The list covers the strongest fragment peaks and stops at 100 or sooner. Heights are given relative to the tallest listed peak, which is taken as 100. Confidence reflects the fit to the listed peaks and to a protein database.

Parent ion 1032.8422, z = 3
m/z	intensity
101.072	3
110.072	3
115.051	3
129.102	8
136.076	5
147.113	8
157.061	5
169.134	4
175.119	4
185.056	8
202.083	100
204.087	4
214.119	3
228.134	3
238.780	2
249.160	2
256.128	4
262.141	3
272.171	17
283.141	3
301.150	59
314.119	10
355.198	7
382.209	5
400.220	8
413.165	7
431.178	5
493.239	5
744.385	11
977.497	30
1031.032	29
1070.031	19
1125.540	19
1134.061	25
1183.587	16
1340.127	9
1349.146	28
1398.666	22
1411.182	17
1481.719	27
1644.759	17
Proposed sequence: SNVVDDTVQANPVLYGPQDKPDHC[+45.9877]VVIK
Estimated probability: 90%
Modified residues: methylthio (MMTS) blocking on C24
Theoretical neutral mass: 3095.5056 Da
Intensity explained: 78%
Bonds covered: 11 of 27
Protein match: inositol-3-phosphate synthase (ISYNA1, A0A8V1A7J6)
Taxon: Gallus gallus
Measured neutral mass: 3095.505 Da
Assigned peaks: 101.07 Imm-Q, 110.07 Imm-H, 129.10 y1-H2O, 136.08 Imm-Y, 147.11 y1, 185.06 b2-NH3, 202.08 b2, 214.12 int(NV), 228.13 int(VQ), 283.14 b3-H2O, 301.15 b3, 382.21 b4-H2O, 400.22 b4, 431.18 int(VDDT), 744.39 y6, 977.50 y17++, 1070.03 y19++, 1125.54 b11-H2O, 1134.06 y20++, 1183.59 y21++, 1340.13 y24-H2O++, 1349.15 y24++, 1398.67 y25++, 1481.72 y13, 1644.76 y14

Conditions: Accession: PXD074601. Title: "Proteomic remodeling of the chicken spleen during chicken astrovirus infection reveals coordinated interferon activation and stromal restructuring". The sample analysed here came from Gallus gallus. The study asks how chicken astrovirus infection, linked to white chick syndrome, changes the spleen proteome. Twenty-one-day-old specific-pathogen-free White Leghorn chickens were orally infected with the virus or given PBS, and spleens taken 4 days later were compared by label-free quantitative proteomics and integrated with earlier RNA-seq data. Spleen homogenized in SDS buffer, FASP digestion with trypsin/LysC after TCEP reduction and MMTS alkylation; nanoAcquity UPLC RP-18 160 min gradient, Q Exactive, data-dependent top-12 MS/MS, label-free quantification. Conditions of this sample: strain: specific-pathogen-free White Leghorn; material: spleen; time: 4 days post-infection. Protease for the digest: trypsin. The measurements were made on Q Exactive.